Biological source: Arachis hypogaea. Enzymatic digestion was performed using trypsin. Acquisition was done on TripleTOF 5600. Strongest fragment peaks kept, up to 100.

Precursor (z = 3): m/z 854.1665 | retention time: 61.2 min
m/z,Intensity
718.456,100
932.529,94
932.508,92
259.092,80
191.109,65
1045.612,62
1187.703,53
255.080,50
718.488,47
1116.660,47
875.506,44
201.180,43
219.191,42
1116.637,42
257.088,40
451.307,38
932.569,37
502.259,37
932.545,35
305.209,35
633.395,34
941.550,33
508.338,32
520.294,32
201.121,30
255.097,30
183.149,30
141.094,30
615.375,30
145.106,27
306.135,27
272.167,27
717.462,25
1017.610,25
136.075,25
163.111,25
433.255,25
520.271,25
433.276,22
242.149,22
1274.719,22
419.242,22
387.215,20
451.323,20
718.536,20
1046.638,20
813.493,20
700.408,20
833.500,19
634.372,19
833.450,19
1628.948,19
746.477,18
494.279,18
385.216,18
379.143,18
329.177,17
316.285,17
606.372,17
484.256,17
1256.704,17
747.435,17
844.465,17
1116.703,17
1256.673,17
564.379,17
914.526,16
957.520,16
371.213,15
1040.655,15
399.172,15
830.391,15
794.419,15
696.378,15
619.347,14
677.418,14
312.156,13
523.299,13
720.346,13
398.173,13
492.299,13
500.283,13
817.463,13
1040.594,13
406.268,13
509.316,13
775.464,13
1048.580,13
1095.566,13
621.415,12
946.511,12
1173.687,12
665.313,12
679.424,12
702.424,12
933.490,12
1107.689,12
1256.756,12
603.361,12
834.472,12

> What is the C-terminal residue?
Lysine (K)

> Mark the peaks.
y1+ +K[iTRAQ8plex] (451.323), y2+ +G (508.338), y3+ +L (621.415), y4+ +P (718.488), y5+ +D (833.500), y6+ +V (932.569), b1+ +[iTRAQ8plex]-Q (433.276), b2+ +S (520.294), b3+ +L (633.395), b4+ +L (746.477), b5+ +E (875.506), b6+ +G (932.529), b7+ +L (1045.612), b8+ +A (1116.660), b9+ +A (1187.703), b10+ +S (1274.719), b13+ +LQL (1628.948), b3-H2O+ (615.375), b6-H2O+ (914.526), b10-H2O+ (1256.704), a2+ (492.299), int(GLA) (242.149), int(VDP) (312.156), cleaved tag (305.209)

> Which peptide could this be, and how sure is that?
[iTRAQ8plex]-QSLLEGLAASLQLVDPLGK[iTRAQ8plex]
Conf.: almost certain
Alternative assignments: -

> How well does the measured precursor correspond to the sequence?
Theoretical m/z = 854.1772, thus error = -12.5 ppm.

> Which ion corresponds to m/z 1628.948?
Peak m/z 1628.948 -> b13+: the first 13 residues (QSLLEGLAASLQL), charge 1+.